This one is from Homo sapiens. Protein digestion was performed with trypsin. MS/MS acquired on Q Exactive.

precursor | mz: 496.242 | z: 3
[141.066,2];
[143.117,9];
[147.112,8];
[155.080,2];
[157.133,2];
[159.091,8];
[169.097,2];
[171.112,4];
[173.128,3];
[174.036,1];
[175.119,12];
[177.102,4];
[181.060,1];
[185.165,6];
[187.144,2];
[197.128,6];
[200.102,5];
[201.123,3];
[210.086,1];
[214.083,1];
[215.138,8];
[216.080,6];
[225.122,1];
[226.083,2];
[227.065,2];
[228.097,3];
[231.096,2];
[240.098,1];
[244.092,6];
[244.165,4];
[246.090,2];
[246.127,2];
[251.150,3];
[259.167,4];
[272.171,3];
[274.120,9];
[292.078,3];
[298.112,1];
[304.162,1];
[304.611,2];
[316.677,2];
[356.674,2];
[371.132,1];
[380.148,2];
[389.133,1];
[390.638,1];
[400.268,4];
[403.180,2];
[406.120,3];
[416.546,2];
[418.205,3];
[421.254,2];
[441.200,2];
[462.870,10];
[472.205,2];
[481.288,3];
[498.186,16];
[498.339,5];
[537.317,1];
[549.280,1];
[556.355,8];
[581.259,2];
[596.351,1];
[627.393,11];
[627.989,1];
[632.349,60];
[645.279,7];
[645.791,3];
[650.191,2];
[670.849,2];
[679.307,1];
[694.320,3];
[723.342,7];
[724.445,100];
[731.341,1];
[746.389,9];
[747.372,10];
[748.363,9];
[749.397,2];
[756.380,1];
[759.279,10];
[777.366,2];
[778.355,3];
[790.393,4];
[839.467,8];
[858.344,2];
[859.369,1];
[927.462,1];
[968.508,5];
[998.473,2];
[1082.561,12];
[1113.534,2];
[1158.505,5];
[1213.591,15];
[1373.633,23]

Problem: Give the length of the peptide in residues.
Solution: It has 12 residues.

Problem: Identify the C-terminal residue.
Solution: K = lysine.

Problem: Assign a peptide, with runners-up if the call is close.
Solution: IC(+57.02)MNEDPAK(+27.99)RPK, 0.90

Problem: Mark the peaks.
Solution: 147.112 is y1 | 244.165 is y2 | 246.127 is a2 | 274.120 is b2 | 400.268 is y3 | 406.120 is int. C(+57.02)MN | 481.288 is int. PAK(+27.99)R | 556.355 is y4 | 627.393 is y5 | 724.445 is y6 | 839.467 is y7 | 968.508 is y8 | 1082.561 is y9 | 1213.591 is y10 | 1373.633 is y11

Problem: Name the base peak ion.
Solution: Identity of m/z 724.445: y6 - the last 6 residues (PAKRPK), charge 1+.

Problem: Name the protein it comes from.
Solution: Scaffold protein ILK (ILK, Q13418), residues 427 to 438.

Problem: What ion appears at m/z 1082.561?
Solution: m/z 1082.561 is y9: the last 9 residues (NEDPAKRPK), charge 1+.